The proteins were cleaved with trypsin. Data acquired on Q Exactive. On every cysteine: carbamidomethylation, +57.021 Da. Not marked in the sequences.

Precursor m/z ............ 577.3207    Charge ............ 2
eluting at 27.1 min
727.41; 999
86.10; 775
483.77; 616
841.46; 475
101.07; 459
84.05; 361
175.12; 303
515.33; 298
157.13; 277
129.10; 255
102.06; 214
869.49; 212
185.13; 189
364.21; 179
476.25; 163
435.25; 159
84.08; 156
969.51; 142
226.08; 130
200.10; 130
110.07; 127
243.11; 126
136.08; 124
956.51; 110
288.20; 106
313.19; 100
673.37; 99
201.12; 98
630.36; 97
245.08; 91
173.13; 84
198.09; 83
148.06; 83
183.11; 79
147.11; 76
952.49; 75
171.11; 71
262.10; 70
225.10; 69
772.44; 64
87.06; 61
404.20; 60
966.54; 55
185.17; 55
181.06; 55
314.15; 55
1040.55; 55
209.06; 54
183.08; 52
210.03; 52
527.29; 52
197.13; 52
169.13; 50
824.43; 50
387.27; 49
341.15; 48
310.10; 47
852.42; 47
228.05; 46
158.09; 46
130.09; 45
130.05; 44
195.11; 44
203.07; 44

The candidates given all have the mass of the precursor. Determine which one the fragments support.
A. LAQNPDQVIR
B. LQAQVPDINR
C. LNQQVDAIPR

Option A: LAQNPDQVIR. The counts of b and y ions that match are 12 for A, 4 for B and 2 for C.

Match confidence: confident, 99%
Peak annotations: Imm-Q-NH3 at 84.05, Imm-L/I at 86.10, Imm-N at 87.06, Imm-Q at 101.07, a2 at 157.13, y1-NH3 at 158.09, y1 at 175.12, b2 at 185.13, int(AQ) at 200.10, int(QN) at 243.11, y2 at 288.20, b3 at 313.19, int(AQN) at 314.15, int(PDQ) at 341.15, y6(2+) at 364.21, y3 at 387.27, y8-H2O(2+) at 476.25, y4 at 515.33, y5 at 630.36, y6 at 727.41, y7-NH3 at 824.43, y7 at 841.46, y8-NH3 at 952.49, y8 at 969.51, y9 at 1040.55